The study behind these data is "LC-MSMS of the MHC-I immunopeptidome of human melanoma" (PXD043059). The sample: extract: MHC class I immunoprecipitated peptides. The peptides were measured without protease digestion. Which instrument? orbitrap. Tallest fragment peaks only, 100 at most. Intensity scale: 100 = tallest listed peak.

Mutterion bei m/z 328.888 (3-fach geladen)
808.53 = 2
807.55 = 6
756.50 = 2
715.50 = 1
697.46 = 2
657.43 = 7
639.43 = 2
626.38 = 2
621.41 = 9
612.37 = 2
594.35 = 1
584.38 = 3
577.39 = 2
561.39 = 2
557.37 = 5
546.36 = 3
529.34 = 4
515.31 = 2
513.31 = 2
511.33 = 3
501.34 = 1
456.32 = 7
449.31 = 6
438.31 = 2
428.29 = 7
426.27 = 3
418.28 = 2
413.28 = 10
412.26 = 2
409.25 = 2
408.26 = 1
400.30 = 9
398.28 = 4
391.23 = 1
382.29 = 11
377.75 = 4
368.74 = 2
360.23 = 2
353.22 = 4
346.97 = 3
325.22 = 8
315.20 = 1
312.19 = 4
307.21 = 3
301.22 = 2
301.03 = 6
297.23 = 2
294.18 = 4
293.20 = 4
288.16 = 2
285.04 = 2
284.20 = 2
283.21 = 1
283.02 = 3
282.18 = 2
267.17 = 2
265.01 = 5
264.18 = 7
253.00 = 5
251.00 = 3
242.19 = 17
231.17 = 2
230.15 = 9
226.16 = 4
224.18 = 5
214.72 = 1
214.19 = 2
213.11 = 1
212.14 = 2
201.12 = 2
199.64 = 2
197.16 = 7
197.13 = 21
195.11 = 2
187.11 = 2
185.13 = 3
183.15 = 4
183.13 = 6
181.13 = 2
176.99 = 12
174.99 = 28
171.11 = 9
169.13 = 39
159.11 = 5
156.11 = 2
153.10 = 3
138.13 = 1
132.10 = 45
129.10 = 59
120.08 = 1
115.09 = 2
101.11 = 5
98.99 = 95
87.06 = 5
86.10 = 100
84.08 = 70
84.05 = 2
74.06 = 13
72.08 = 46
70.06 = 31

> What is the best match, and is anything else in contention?
KLSVTKPVL [99%]

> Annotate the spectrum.
70.06 → Imm-P
72.08 → Imm-V
74.06 → Imm-T
84.08 → Imm-K-NH3
86.10 → Imm-L/I
101.11 → a1
132.10 → y1
156.11 → b3-H2O²⁺
214.19 → a2
224.18 → b2-H2O
231.17 → y2
242.19 → b2
288.16 → int SVT
301.22 → a3
312.19 → b3-NH3
325.22 → int KPV
368.74 → b7-H2O²⁺
377.75 → b7²⁺
400.30 → a4
418.28 → b8-H2O²⁺
428.29 → b4
438.31 → y4-H2O
456.32 → y4
511.33 → b5-H2O
529.34 → b5
557.37 → y5
639.43 → b6-H2O
657.43 → b6

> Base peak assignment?
Ion: Imm-L/I. m/z: 86.10. Corresponds to the immonium ion of leucine or isoleucine.

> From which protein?
Cyclic AMP-dependent transcription factor ATF-6 alpha (ATF6, P18850), residues 285 to 293.

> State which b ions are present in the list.
b2, b4, b5, b6 and b7.